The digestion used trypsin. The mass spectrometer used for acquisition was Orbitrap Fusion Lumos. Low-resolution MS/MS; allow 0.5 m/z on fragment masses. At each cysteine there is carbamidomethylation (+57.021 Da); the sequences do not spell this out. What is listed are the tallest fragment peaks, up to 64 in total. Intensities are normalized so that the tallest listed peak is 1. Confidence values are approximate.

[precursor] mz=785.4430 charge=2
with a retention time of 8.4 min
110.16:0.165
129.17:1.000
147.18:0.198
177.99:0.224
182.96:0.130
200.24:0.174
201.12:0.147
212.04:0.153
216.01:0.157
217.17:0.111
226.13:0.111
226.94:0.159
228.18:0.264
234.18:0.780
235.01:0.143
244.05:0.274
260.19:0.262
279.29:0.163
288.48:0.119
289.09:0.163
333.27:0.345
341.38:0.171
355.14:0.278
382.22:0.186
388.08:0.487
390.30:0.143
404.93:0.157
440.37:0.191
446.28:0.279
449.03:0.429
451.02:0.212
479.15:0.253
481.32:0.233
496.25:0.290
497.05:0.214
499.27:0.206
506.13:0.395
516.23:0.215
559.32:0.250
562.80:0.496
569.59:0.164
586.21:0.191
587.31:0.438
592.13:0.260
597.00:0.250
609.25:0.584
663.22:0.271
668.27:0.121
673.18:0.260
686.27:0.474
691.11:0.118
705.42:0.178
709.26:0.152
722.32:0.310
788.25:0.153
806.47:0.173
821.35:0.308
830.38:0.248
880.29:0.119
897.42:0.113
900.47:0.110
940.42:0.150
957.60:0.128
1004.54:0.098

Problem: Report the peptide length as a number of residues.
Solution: 14 residues in total.

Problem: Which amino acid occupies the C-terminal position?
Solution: K, that is, lysine.

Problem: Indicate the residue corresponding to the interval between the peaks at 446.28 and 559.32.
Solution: Peak-to-peak difference 113.04; matches leucine or isoleucine (L/I), residue mass 113.08.

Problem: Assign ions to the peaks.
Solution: 129.17 -> y1-H2O; 147.18 -> y1; 200.24 -> a2; 228.18 -> b2; 234.18 -> y2; 333.27 -> y3; 388.08 -> b3; 446.28 -> y4; 451.02 -> y8++; 499.27 -> b4-NH3; 516.23 -> b4; 559.32 -> y5; 562.80 -> b10++; 592.13 -> y11++; 897.42 -> b8; 900.47 -> y8; 957.60 -> y9

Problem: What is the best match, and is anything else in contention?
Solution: KVCQPGNLNILVSK (confidence 99%)

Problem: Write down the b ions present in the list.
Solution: b2, b3, b4, b8 and b10.

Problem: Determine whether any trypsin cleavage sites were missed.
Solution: 1 found, after K1.